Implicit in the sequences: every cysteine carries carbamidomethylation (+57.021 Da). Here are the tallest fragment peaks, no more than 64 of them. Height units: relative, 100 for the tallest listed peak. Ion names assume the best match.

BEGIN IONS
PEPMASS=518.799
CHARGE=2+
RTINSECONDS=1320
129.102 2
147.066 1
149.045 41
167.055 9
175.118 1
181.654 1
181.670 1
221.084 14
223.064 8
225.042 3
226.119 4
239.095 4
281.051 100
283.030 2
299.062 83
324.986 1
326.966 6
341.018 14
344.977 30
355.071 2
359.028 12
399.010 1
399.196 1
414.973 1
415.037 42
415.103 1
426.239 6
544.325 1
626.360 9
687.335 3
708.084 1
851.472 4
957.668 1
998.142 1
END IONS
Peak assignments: y1 +R 175.118, y6 626.360, y8 +PQ 851.472, y8^2+ 426.239
Plausible peptides:
1) GKPQPSPVAR	good, 90%
Mods: none | Matched intensity: 5% | Bond coverage: 3 of 9 | Source protein: Methionyl-tRNA formyltransferase (fmt, P9WND3) | Protein's organism: Mycobacterium tuberculosis | Precursor neutral mass: 1035.583 Da

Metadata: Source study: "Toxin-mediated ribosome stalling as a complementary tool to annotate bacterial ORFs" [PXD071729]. The sample was prepared from Mycobacterium tuberculosis H37Rv. Enzyme used for proteolysis: trypsin. Instrument of acquisition: Orbitrap Eclipse.